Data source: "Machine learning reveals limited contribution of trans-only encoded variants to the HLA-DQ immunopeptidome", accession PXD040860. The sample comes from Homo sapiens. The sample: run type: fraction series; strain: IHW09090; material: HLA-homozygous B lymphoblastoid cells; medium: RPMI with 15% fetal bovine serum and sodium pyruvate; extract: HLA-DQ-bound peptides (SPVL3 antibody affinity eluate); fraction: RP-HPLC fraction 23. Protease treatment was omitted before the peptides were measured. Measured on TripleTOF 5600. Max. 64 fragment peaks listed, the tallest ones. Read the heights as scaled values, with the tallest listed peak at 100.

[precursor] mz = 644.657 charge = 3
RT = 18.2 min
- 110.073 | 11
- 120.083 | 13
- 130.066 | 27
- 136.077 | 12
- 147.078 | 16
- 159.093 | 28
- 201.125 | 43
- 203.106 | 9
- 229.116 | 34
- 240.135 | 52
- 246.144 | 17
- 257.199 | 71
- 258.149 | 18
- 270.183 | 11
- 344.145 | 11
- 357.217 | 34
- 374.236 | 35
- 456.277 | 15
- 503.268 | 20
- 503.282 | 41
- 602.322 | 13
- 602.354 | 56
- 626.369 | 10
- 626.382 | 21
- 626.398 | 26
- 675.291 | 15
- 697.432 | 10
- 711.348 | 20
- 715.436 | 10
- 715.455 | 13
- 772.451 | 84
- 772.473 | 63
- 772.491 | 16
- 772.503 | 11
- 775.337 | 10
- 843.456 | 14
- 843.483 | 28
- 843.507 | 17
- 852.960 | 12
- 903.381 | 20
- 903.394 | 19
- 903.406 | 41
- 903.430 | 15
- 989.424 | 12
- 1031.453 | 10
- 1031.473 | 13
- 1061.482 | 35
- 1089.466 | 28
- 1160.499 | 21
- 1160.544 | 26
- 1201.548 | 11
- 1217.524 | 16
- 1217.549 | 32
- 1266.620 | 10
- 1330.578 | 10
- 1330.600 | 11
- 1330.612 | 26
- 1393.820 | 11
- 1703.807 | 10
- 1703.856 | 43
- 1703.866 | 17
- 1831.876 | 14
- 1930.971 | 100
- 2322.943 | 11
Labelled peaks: 147.078 y1 +Q, 246.144 y2 +V, 374.236 y3 +K, 503.282 y4 +E, 602.354 y5 +V, 715.436 y6 +L, 772.451 y7 +G, 843.483 y8 +A, 1703.856 y14, 229.116 b2 +VE, 344.145 b3 +D, 775.337 b6 +M[Oxidation]QR, 903.394 b7 +Q, 1089.466 b8 +W, 1160.499 b9 +A, 1217.549 b10 +G, 1330.612 b11 +L, 357.217 y3-NH3, 697.432 y6-H2O, 1266.620 b11-CH4SO, 201.125 a2, 1061.482 a8, 456.277 VEKV internal, 159.093 immonium W
Ranked matches:
1. VEDM[Oxidation]QRQWAGLVEKVQ	0.99
Mods: oxidation on M4
Monoisotopic mass: 1930.9571 Da
Bonds covered: 12 of 15
Precursor neutral mass: 1930.949 Da
Order not fixed by the main ion series: V1-E2, M4-R6